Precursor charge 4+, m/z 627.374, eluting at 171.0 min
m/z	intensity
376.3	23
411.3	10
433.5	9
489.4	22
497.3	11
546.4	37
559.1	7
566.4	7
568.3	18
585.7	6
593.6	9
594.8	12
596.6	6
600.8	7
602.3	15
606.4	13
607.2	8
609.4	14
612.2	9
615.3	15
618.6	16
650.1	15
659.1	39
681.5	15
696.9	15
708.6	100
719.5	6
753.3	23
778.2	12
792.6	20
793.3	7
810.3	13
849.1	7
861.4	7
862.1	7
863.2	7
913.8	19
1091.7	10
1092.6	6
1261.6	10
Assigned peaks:
497.3: y(4)
568.3: y(5)
681.5: y(6)
1091.7: y(10)
546.4: y(10)++
559.1: b(6)++
659.1: b(8)++
708.6: b(9)++
792.6: b(11)++
849.1: b(12)++
913.8: b(13)++
778.2: b(18)+++
1092.6: y(10) isotope
Sequence: (+229.16)-K(+229.16)ISSIQ(+0.98)SIVPALEIANAHR (prob. 0.90)
Share of listed intensity explained: 49%
Bond coverage: 9 of 18
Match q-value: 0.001
Protein match: 60 kDa heat shock protein, mitochondrial (HSPD1, P10809)
Precursor neutral mass: 2505.467 Da
Stretches of unproven order: K1-Q6, S7-I8, P10-A11, N16-H18

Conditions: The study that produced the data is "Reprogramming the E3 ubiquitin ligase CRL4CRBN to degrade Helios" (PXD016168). Material from Homo sapiens was analysed. The sample: run type: fraction series; strain: Jurkat; material: cells; health: T-cell acute lymphoblastic leukemia cell line; time: 4 hours; tmt channels: vehicle (DMSO) x3, ALV1 1 µM, ALV2 1 µM; fraction: 16. The sample was digested using trypsin. Instrument: Orbitrap Fusion Lumos; fragmentation: CID. Expect fragment mass errors of up to 0.5 m/z.